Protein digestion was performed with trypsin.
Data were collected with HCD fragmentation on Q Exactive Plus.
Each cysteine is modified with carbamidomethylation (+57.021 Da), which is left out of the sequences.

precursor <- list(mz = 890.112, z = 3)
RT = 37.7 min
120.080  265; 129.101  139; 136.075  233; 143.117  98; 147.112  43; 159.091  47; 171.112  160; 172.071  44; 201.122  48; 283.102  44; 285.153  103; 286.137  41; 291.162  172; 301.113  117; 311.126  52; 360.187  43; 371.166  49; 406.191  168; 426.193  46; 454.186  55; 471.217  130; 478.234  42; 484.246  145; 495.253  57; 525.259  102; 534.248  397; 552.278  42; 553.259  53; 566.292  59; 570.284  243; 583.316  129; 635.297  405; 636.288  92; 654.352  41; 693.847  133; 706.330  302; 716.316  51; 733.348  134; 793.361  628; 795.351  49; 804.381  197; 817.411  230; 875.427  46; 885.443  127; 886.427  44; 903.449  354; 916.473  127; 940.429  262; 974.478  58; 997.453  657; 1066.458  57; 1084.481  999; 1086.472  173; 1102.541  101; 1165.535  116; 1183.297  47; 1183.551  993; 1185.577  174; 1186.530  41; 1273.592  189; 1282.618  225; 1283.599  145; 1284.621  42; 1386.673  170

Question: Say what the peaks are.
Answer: y1 +K 147.112; y3 +GS 291.162; y4 +D 406.191; y6 +GA 534.248; y7 +T 635.297; y8 +A 706.330; y9 +S 793.361; y10 +F 940.429; y11 +G 997.453; y12 +S 1084.481; y13 +V 1183.551; y14 +V 1282.618; b2 +GL 171.112; b3 +D 286.137; b5 +GQ 471.217; b6 +V 570.284; b7 +Y 733.348; b8 +A 804.381; b9 +V 903.449; b10 +A 974.478; b11 +Q 1102.541; y1-H2O 129.101; y13-H2O 1165.535; b5-NH3 454.186; b6-H2O 552.278; b6-NH3 553.259; b7-NH3 716.316; b9-H2O 885.443; b9-NH3 886.427; a2 143.117; int(GN) 172.071; int(GQV) 285.153; int(DGQ) 301.113; int(AQGN) 371.166; imm F 120.080; imm Y 136.075

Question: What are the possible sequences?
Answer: GLDGQVYAVAQGNLVVSGFSATGADGSK
Estimated probability: 0.99

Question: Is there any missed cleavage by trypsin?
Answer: Zero.